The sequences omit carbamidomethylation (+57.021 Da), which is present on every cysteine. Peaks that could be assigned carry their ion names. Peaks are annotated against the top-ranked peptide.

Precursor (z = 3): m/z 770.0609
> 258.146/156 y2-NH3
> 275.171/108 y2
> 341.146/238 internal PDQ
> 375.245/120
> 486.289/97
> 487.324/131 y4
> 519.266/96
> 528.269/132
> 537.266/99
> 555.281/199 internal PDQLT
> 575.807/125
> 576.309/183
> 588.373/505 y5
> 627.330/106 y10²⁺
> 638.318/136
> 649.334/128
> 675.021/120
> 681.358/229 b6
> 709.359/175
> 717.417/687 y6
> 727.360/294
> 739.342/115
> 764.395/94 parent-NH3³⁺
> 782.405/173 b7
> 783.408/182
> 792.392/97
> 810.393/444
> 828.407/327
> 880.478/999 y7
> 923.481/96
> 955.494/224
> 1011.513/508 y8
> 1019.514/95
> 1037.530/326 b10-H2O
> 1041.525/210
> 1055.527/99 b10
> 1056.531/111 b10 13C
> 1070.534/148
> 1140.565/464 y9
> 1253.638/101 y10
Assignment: NLPDQLTTATIEMYETIVQK (0.99)
Elemental formula: C101H166N24O35S; Backbone bonds with an ion: 10 of 19; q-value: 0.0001; Order not fixed by the main ion series: N1-L6, T8-T10, I17-V18, Q19-K20

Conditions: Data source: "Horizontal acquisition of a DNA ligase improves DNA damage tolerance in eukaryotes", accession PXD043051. Taxonomy: Adineta vaga. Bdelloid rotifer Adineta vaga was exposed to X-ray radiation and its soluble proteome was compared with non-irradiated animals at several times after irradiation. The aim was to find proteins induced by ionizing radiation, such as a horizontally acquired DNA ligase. Recorded for this sample: material: whole animal soluble protein extract. Digestion was done with trypsin. Instrument = timsTOF Pro.